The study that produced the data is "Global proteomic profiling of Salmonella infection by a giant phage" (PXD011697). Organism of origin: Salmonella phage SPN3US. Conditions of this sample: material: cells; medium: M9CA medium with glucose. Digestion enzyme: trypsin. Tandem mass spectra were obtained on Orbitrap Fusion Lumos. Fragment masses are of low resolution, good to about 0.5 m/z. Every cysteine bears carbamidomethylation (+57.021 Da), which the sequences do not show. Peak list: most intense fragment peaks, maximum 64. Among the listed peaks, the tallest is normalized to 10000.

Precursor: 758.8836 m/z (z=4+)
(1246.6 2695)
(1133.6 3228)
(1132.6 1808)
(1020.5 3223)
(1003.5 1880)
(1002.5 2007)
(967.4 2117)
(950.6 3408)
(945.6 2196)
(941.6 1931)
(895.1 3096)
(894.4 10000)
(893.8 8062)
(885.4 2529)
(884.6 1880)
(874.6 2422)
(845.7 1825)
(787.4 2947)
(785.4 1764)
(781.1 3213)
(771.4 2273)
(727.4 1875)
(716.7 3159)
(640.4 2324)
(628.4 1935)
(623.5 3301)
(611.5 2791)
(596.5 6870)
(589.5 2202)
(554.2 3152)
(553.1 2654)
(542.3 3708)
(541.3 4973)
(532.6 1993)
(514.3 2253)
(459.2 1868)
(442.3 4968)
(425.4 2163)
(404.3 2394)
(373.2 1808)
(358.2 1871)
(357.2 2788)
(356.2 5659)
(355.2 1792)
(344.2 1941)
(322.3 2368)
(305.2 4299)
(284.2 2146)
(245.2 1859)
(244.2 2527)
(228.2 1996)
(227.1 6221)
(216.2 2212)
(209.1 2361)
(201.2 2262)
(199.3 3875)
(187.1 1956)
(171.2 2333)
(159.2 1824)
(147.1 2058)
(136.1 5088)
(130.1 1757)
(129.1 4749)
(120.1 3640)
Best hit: VKN[+0.9840]ELSQYGILPEEWGGESQFVHVSAK
Est. probability: 0.45
Also possible: VKNELSQ[+0.9840]YGILPEEWGGESQFVHVSAK (0.40); VKNELSQYGILPEEWGGESQ[+0.9840]FVHVSAK (0.05)
The doubt is over which residue is modified.
Measured neutral mass: 3031.505 Da
Peak labels under the best match:
(1246.6 2695) [b11 or b22^2+]
(1133.6 3228) [b10]
(1132.6 1808) [?]
(1020.5 3223) [b9]
(1003.5 1880) [?]
(1002.5 2007) [y9]
(967.4 2117) [?]
(950.6 3408) [y17^2+]
(945.6 2196) [?]
(941.6 1931) [y17-H2O^2+]
(895.1 3096) [?]
(894.4 10000) [?]
(893.8 8062) [y16^2+]
(885.4 2529) [?]
(884.6 1880) [?]
(874.6 2422) [?]
(845.7 1825) [y15^2+]
(787.4 2947) [y7]
(785.4 1764) [?]
(781.1 3213) [y14^2+]
(771.4 2273) [?]
(727.4 1875) [?]
(716.7 3159) [y13^2+]
(640.4 2324) [y6]
(628.4 1935) [?]
(623.5 3301) [y12^2+]
(611.5 2791) [?]
(596.5 6870) [y16^3+]
(589.5 2202) [?]
(554.2 3152) [?]
(553.1 2654) [?]
(542.3 3708) [?]
(541.3 4973) [y5]
(532.6 1993) [?]
(514.3 2253) [?]
(459.2 1868) [?]
(442.3 4968) [?]
(425.4 2163) [?]
(404.3 2394) [y4]
(373.2 1808) [?]
(358.2 1871) [?]
(357.2 2788) [?]
(356.2 5659) [?]
(355.2 1792) [?]
(344.2 1941) [?]
(322.3 2368) [?]
(305.2 4299) [y3]
(284.2 2146) [?]
(245.2 1859) [?]
(244.2 2527) [?]
(228.2 1996) [?]
(227.1 6221) [?]
(216.2 2212) [?]
(209.1 2361) [?]
(201.2 2262) [?]
(199.3 3875) [?]
(187.1 1956) [?]
(171.2 2333) [?]
(159.2 1824) [imm(W)]
(147.1 2058) [y1]
(136.1 5088) [imm(Y)]
(130.1 1757) [?]
(129.1 4749) [y1-H2O]
(120.1 3640) [imm(F)]